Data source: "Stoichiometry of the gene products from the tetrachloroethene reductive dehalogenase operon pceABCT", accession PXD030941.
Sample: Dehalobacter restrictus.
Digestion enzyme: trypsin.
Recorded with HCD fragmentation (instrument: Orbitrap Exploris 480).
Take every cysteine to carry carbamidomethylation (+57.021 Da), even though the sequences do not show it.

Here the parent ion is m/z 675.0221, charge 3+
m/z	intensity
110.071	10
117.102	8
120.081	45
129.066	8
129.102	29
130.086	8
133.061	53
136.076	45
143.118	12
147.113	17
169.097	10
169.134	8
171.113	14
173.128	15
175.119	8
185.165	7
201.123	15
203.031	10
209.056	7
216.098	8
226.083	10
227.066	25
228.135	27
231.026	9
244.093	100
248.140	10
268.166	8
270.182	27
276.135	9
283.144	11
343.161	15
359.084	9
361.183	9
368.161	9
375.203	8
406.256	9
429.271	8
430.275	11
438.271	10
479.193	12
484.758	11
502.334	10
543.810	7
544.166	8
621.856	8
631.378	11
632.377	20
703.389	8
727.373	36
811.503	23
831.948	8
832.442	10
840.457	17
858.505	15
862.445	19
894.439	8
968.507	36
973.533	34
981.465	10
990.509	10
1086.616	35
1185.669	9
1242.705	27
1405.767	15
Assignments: 147.11 = y1; 502.33 = y4; 631.38 = y5; 858.51 = y7; 973.53 = y8; 1086.62 = y9; 543.81 = y9²⁺; 1242.71 = y11; 621.86 = y11²⁺; 1405.77 = y12; 703.39 = y12²⁺; 244.09 = b2; 343.16 = b3; 129.10 = y1-H2O; 130.09 = y1-NH3; 831.95 = y14-H2O²⁺; 832.44 = y14-NH3²⁺; 226.08 = b2-H2O; 227.07 = b2-NH3; 216.10 = a2; 228.14 = int. QV; 248.14 = int. QF-CO; 270.18 = int. GVI; 276.14 = int. QF; 368.16 = int. FYG; 375.20 = int. VQF; 120.08 = imm F; 136.08 = imm Y
Best match: DQVQFYGVIDNLENLKK
Confidence: almost certain
Close rivals: none in contention
Molecular formula: C91H143N23O29
Precursor error: +1.1 ppm
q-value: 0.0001
Protein match: DegV family EDD domain-containing protein (GQ588_11935, A0A857DLL1)
Protein positions: 152-168
Protein's organism: Dehalobacter restrictus
Precursor neutral mass: 2022.044 Da
Residues whose order the peaks leave open: D1-Q2, Q4-F5, G7-V8, N11-L12, N14-K16